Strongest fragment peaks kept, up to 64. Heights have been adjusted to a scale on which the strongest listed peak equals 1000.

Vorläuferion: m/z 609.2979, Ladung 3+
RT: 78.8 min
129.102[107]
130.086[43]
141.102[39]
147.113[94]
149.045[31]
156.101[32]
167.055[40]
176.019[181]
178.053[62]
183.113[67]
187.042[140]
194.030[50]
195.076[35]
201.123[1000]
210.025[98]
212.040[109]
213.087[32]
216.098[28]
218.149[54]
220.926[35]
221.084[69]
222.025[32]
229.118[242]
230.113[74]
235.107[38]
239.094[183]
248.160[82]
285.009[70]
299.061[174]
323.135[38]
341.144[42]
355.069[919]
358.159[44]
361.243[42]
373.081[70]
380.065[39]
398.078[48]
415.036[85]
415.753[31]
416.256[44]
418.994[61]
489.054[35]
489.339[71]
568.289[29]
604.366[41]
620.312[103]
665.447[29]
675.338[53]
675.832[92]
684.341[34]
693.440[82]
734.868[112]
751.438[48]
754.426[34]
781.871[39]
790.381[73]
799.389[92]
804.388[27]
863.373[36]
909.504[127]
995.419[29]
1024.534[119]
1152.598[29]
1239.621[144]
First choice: DLETQSQDGTFDKLTK (99%)
Mods: none
Precursor error: -1.2 ppm
Matched intensity: 47%
Bond coverage: 13 of 15
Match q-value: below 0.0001
Residues the ladder does not order: D1-L2, G9-T10
Peak identities: y1-18 at 129.10 | y1-17 at 130.09 | y1 at 147.11 | a2 at 201.12 | QS internal at 216.10 | b2 at 229.12 | TQ internal at 230.11 | y2 at 248.16 | b3 at 358.16 | y3 at 361.24 | y4 at 489.34 | y10-17^2 at 568.29 | y5 at 604.37 | y11^2 at 620.31 | y12-18^2 at 675.34 | y12-17^2 at 675.83 | y12^2 at 684.34 | y13^2 at 734.87 | y6 at 751.44 | y14-18^2 at 790.38 | y14^2 at 799.39 | y8 at 909.50 | y9 at 1024.53 | y10 at 1152.60 | y11 at 1239.62

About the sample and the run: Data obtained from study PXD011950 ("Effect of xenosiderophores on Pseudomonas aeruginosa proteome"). Species sampled: Pseudomonas aeruginosa PAO1. Sample details: strain: PAO1; material: cell lysate; medium: iron-starvation medium. The protease here was trypsin. Instrument of acquisition: Q Exactive.